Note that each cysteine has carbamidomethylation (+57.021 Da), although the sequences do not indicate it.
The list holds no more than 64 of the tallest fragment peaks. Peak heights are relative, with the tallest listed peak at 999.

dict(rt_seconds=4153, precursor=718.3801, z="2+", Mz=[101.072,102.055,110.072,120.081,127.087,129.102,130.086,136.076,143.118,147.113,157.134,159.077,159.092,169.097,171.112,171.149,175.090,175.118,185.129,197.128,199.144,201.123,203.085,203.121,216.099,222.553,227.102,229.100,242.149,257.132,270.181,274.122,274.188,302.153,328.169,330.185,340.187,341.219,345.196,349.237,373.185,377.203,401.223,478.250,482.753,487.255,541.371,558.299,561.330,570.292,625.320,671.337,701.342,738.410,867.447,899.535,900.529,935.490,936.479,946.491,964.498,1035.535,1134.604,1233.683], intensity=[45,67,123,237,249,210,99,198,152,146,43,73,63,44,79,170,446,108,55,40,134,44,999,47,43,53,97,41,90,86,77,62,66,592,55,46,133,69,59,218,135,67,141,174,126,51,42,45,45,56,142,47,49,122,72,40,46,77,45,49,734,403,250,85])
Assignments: 102.055 is imm. E; 120.081 is imm. F; 129.102 is y1-H2O+; 130.086 is y1-NH3+; 143.118 is internal VA-CO; 147.113 is y1+; 169.097 is internal AP; 171.112 is internal VA; 171.149 is internal VV-CO; 175.090 is a2+; 199.144 is internal VV; 203.085 is b2+; 227.102 is internal PE; 270.181 is internal VVA; 302.153 is b3+; 330.185 is internal MVV; 340.187 is internal PEL; 377.203 is y3+; 401.223 is b4+; 478.250 is y4+; 482.753 is y8++; 487.255 is internal PELF; 625.320 is y5+; 738.410 is y6+; 867.447 is y7+; 946.491 is y8-H2O+; 964.498 is y8+; 1035.535 is y9+; 1134.604 is y10+; 1233.683 is y11+
Proposed sequence: AMVVAPELFTTEK (very strong, 99%)
Mods: none
Chemical formula: C65H106N14O20S
Theoretical neutral mass: 1434.7429 Da
Mass error: +1.9 ppm
Bond coverage: 10 of 12
Protein's organism: Homo sapiens

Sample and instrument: Source species: Homo sapiens. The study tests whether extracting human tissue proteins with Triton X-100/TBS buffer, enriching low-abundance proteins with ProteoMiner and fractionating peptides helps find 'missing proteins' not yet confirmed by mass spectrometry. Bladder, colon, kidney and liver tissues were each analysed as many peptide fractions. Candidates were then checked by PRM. The sample: material: liver tissue; method: LC-MS/MS, Q Exactive HF. Fragmentation type: HCD.